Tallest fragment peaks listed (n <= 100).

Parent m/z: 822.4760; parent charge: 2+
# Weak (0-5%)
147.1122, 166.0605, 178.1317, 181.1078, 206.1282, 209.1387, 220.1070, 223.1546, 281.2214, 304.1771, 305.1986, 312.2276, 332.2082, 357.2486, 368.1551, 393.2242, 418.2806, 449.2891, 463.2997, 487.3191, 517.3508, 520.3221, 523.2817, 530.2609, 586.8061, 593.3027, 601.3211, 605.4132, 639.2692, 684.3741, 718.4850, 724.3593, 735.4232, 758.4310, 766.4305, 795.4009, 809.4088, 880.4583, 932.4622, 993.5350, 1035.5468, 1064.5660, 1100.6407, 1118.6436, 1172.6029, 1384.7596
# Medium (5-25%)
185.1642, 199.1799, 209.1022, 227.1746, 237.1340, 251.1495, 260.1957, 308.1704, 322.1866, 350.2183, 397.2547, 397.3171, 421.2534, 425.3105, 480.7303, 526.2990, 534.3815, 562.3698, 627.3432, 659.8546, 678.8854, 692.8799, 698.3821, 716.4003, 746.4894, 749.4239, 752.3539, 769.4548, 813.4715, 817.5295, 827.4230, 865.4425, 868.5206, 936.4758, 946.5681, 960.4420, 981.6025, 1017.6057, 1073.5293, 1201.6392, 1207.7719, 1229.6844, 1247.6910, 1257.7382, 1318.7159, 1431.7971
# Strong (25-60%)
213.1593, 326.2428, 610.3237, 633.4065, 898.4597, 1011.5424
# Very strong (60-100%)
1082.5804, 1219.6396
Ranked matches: {"LVLVHAIAEATEHLK": "almost certain, 99%"}
Mods: none
Molecular formula: C75H126N20O21
Monoisotopic mass: 1642.9406 Da
Mass error: -1.9 ppm
Matched intensity: 82%
Observed mass: 1642.937 Da
Order not fixed by the main ion series: L1-V2
Fragment matches:
- y1, 147.1122
- HA-CO internal, 181.1078
- a2, 185.1642
- HA internal, 209.1022
- VH-CO internal, 209.1387
- b2, 213.1593
- HL-CO internal, 223.1546
- VH internal, 237.1340
- HL internal, 251.1495
- y2, 260.1957
- VHA internal, 308.1704
- VLV internal, 312.2276
- HAI internal, 322.1866
- b3, 326.2428
- LVH internal, 350.2183
- TEH internal, 368.1551
- HAIA internal, 393.2242
- y3, 397.2547
- a4, 397.3171
- LVHA internal, 421.2534
- b4, 425.3105
- VLVH internal, 449.2891
- y4, 526.2990
- b5, 562.3698
- y11-H2O++, 601.3211
- a6, 605.4132
- y11++, 610.3237
- y5, 627.3432
- b6, 633.4065
- y12++, 659.8546
- b13++, 692.8799
- y6, 698.3821
- y13++, 716.4003
- b7, 746.4894
- b14++, 749.4239
- y7-H2O, 809.4088
- p-H2O++, 813.4715
- b8, 817.5295
- y7, 827.4230
- y8, 898.4597
- b9, 946.5681
- y9-H2O, 993.5350
- y9, 1011.5424
- b10, 1017.6057
- y10-H2O, 1064.5660
- y10, 1082.5804
- b11-H2O, 1100.6407
- b11, 1118.6436
- y11-H2O, 1201.6392
- y11, 1219.6396
- b12-H2O, 1229.6844
- b12, 1247.6910
- y12, 1318.7159
- b13, 1384.7596
- y13, 1431.7971

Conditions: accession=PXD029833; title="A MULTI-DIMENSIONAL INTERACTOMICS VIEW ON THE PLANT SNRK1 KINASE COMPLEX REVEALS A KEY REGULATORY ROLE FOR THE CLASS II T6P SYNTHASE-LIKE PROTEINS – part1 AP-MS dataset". The sample comes from Arabidopsis thaliana. The enzyme used for digestion was trypsin.